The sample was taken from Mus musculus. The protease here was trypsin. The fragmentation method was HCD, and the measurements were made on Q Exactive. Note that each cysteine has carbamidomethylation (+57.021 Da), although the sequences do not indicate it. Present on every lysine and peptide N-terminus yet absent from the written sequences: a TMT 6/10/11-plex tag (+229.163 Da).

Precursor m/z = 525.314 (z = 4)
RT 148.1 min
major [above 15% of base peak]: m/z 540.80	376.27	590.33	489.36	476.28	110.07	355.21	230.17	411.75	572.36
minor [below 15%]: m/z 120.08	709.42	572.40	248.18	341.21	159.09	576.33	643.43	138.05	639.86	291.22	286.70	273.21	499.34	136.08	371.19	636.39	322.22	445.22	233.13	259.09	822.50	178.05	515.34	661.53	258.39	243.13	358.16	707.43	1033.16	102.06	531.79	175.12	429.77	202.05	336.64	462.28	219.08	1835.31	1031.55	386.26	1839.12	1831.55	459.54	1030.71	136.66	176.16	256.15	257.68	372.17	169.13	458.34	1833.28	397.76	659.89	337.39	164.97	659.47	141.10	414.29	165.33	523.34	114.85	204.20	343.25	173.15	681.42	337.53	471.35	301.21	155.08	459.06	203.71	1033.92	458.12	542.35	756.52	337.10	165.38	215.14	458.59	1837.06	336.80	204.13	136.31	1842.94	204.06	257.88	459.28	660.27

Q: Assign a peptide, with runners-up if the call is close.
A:
1. ALTGHLEEVVLAM[Oxidation]LK 99%

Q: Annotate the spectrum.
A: 376.27 [y1], 489.36 [y2], 636.39 [y3], 707.43 [y4], 301.21 [b1], 414.29 [b2], 515.34 [b3], 572.36 [b4], 709.42 [b5], 355.21 [b5 2+], 822.50 [b6], 411.75 [b6 2+], 476.28 [b7 2+], 540.80 [b8 2+], 590.33 [b9 2+], 639.86 [b10 2+], 471.35 [y2-H2O], 572.40 [y3-CH4SO], 643.43 [y4-CH4SO], 756.52 [y5-CH4SO], 531.79 [b8-H2O 2+], 273.21 [a1], 681.42 [a5], 215.14 [int LT], 219.08 [int AM[Oxidation]], 243.13 [int LE], 259.09 [int EE], 358.16 [int EEV], 372.17 [int LEE], 102.06 [imm(E)], 110.07 [imm(H)], 230.17 [whole tag]